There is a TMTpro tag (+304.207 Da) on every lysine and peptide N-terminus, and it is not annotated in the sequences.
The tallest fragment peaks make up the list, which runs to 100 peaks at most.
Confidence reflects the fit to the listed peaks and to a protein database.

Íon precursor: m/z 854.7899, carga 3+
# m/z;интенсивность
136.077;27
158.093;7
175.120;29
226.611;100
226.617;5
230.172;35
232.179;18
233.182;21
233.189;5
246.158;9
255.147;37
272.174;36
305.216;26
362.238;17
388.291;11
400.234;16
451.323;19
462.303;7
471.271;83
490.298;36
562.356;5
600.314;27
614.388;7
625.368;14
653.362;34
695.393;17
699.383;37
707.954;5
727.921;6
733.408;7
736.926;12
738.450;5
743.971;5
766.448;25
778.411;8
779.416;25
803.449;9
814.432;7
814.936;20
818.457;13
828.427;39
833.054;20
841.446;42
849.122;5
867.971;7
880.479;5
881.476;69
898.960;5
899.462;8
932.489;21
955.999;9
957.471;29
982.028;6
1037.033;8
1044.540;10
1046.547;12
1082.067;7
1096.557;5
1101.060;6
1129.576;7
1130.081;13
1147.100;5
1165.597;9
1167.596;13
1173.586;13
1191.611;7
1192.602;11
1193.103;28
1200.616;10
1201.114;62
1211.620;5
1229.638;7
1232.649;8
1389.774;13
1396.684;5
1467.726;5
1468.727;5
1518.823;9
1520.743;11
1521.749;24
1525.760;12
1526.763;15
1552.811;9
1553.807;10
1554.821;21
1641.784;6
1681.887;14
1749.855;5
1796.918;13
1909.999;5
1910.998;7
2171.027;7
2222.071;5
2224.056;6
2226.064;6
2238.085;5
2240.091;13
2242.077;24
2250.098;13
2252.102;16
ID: GQYLDYEKEEVEAQPR
Reliability: very strong
Also possible: -
PTMs: only the fixed ones | Chemical formula: C101[13C]14H178N24[15N]4O37 | Mass error: +8.6 ppm | Backbone bonds with an ion: 15 of 15 | Source protein: Voltage-dependent N-type calcium channel subunit alpha-1B (Cacna1b, O55017) | Location: 1317-1332 | Neutral mass: 2561.348 Da | Residues the ladder does not order: none
Peak annotations:
y1+: 175.120
y2+: 272.174
y3+: 400.234
y4+: 471.271
y5+: 600.314
y6+: 699.383
y7+: 828.427
y8+: 957.471
y9+: 1389.774
y9++: 695.393
y10+: 1518.823
y11+: 1681.887
y11++: 841.446
y12+: 1796.918
y12++: 898.960
y13+: 1909.999
y14++: 1037.033
y15++: 1101.060
b1+: 362.238
b2+: 490.298
b3+: 653.362
b4+: 766.448
b5+: 881.476
b6+: 1044.540
b7+: 1173.586
b8++: 803.449
b9++: 867.971
b10++: 932.489
b11++: 982.028
b12++: 1046.547
b13++: 1082.067
y1-NH3+: 158.093
y2-NH3+: 255.147
a2+: 462.303
a3+: 625.368
a4+: 738.450
internal EK: 562.356
immonium Y: 136.077
whole tag: 305.216
y12++ isotope: 899.462
y13+ isotope: 1910.998

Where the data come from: The sample material stems from Mus musculus. Recorded for this sample: run type: fraction series; material: neocortex; fraction: basic pH fraction 54. Cleaved with trypsin. Mass spectrometer Orbitrap Exploris 480, fragmentation HCD.